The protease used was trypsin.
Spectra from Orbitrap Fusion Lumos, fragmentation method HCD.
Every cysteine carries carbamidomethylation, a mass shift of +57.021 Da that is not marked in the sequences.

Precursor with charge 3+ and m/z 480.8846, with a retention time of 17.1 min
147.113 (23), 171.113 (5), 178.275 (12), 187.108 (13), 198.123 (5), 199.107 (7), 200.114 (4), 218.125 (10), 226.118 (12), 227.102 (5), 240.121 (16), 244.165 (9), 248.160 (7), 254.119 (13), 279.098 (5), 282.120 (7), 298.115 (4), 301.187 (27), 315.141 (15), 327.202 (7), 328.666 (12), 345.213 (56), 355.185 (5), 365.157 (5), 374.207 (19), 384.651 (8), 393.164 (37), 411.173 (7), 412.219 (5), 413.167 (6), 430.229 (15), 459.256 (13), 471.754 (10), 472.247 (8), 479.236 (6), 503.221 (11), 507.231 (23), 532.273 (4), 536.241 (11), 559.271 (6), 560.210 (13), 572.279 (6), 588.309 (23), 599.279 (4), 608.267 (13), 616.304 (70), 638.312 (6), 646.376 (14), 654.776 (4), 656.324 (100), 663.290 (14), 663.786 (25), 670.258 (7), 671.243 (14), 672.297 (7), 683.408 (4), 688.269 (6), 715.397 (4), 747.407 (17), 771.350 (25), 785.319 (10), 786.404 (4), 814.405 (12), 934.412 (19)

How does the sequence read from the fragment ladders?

For the precursor at m/z 480.8846 in charge state 3+, the neutral mass is 1439.632 Da.

Start at 19.018 (water plus a proton) and follow the y series from the C-terminus:
y1 147.113: +128.095 = K
y2 244.165: +97.052 = P
y3 301.187: +57.022 = G
y4 430.229: +129.042 = E
y5 559.271: +129.042 = E
y6 656.324: +97.053 = P
y7 771.350: +115.026 = D
y8 934.412: +163.062 = Y
Gap between the last y ion and the whole peptide (MH+): 506.23 = a gap that this step does not resolve

Start at 1.007 (a proton) and follow the b series from the N-terminus:
b2 226.118: +225.111 = a gap, perhaps P + Q
b? 507.231: +281.113 = a gap that this step does not resolve
b? 785.319: +278.088 = a gap, perhaps D + Y, or M + M(+15.99)

Reading, N- to C-terminus: <gap 225.111><gap 281.113>YDPEEGPK (unresolved stretches are given as masses).

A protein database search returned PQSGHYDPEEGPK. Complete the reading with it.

Gap 225.111 -> PQ (225.111)
Gap 281.113 -> SGH (281.112)
Total: 1439.632 Da calculated, 1439.632 Da from the precursor.

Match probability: 0.99
Peaks accounted for:
- y1, 147.113
- a2, 198.123
- int PE-28, 199.107
- b2, 226.118
- int PE, 227.102
- y2, 244.165
- b5^2+, 254.119
- int YD, 279.098
- int SGH, 282.120
- y3, 301.187
- y6^2+, 328.666
- b7-17^2+, 384.651
- b7^2+, 393.164
- y4-18, 412.219
- int PEEG, 413.167
- y4, 430.229
- a5, 479.236
- b5, 507.231
- y9^2+, 536.241
- y5, 559.271
- y11^2+, 608.267
- y6-18, 638.312
- y6, 656.324
- y12-18^2+, 663.290
- y12-17^2+, 663.786
- y12^2+, 672.297
- y7, 771.350
- b7, 785.319
- y8, 934.412